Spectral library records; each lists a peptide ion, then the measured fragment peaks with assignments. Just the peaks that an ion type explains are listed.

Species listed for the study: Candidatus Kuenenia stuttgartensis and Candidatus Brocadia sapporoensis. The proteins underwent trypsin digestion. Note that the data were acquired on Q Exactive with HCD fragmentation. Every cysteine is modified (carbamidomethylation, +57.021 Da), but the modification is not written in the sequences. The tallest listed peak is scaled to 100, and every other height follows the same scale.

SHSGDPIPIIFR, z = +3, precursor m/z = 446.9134
110.072 33 imm(H)
120.081 100 imm(F)
175.120 38 y1+
225.099 19 b2+
322.187 6 y2+
323.210 11 y5++
435.273 21 y3+
466.171 16 b5-H2O+
484.180 25 b5+
548.359 15 y4+
581.232 12 b6+
645.411 44 y5+
Reliability: firm, 99%

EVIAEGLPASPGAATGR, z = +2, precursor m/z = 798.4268
157.134 2 IA-CO internal
171.113 2 GL internal
173.093 2 AT internal
175.120 5 y1+
183.150 4 LP-CO internal
185.129 6 IA internal
187.072 2 EG internal
201.088 6 AE internal
201.124 12 a2+
211.109 3 b2-H2O+
211.145 3 LP internal
213.161 2 VI internal
229.119 20 b2+
232.141 2 y2+
256.130 2 PAS internal
258.109 11 AEG internal
300.156 4 EGL internal
314.172 4 IAE internal
324.193 8 b3-H2O+
333.189 2 y3+
342.204 7 b3+
371.193 6 IAEG internal
395.231 4 b4-H2O+
404.225 2 y4+
413.241 4 b4+
442.736 2 y10++
524.279 2 b5-H2O+
571.313 3 a6+
581.293 3 b6-H2O+
599.305 7 b6+
612.313 2 y7-NH3+
629.339 12 y7+
716.371 5 y8+
787.411 3 y9+
866.448 2 y10-H2O+
867.441 3 y10-NH3+
884.462 100 y10+
997.549 5 y11+
1054.568 20 y12+
1183.613 8 y13+
1254.652 7 y14+
1367.740 2 y15+
Reliability: firm, 99%